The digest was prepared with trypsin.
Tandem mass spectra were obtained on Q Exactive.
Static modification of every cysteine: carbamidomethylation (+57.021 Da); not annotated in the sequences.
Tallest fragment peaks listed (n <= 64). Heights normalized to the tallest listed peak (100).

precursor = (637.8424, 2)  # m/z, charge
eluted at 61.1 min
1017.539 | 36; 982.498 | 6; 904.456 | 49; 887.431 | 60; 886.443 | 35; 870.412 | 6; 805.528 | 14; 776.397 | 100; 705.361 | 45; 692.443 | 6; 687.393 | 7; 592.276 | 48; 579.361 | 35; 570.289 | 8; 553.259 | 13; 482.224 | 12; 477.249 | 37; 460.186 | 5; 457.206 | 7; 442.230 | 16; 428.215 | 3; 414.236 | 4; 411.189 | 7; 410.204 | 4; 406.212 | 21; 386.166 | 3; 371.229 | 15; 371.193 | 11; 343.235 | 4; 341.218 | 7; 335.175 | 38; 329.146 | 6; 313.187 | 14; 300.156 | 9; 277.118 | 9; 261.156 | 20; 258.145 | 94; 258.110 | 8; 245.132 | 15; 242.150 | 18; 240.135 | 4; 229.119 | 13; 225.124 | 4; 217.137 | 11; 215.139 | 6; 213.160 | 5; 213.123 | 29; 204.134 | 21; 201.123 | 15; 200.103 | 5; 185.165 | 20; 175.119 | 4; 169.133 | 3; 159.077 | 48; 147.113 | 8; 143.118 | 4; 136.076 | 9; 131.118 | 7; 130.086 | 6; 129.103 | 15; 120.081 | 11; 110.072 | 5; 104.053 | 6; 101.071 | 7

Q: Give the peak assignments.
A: y8 at 776.397; b3 at 258.145; y9-NH3 at 887.431; y9 at 904.456; b2 at 159.077; y6 at 592.276; y7 at 705.361; y3 at 335.175; y5 at 477.249; y10 at 1017.539; y9-H2O at 886.443; y2 at 204.134; y4 at 406.212; internal-VI-CO at 185.165; internal-IQ at 242.150; y1-H2O at 129.103; b4 at 371.229; internal-ID-CO at 201.123; internal-IQA at 313.187; internal-ID at 229.119; internal-AIDA at 371.193; internal-AID at 300.156; internal-DAA at 258.110; y1 at 147.113; Imm-Q at 101.071; internal-VIQ at 341.218; Imm-M at 104.053; y1-NH3 at 130.086; internal-VI at 213.160; internal-QA at 200.103; a4 at 343.235; b3-H2O at 240.135; internal-QAID at 428.215

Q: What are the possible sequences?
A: SAVIQAIDAAMGK
Estimated confidence: very high

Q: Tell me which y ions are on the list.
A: y1, y2, y3, y4, y5, y6, y7, y8, y9 and y10.